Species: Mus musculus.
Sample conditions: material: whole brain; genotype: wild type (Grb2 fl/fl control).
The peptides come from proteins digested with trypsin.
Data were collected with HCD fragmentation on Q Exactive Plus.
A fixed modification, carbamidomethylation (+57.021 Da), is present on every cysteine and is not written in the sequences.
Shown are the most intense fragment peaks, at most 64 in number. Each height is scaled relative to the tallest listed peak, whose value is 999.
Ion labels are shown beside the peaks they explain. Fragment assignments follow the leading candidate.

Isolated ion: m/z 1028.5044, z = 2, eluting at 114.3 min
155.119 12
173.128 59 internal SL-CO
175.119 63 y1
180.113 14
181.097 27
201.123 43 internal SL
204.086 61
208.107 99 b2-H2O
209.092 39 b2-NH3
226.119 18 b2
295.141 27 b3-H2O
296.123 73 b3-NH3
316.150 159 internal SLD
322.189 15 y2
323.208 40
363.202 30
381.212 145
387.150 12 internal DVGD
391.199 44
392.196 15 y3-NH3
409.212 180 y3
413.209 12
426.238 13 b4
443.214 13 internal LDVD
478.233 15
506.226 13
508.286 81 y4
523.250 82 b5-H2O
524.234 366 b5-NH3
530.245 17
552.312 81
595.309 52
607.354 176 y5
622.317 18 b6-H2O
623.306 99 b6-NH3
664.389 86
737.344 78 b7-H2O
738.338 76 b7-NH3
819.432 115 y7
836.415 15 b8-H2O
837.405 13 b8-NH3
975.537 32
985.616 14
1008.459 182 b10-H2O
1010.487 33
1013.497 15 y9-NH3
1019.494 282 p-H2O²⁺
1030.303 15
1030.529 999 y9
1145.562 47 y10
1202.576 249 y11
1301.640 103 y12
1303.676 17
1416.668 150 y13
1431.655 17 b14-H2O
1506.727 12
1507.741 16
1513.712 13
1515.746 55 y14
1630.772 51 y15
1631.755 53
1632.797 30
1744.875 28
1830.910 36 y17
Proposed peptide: QPSLDVDVGDPNPDVVSFR, probability 0.99
Modifications: none
Elemental formula: C89H138N24O32
Calculated mass: 2054.9909 Da
Mass error: +1.6 ppm
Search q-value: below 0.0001
Protein's organism: Mus musculus
Observed mass: 2054.994 Da
Stretches of unproven order: Q1-P2, S3-L4, P11-N12, P13-D14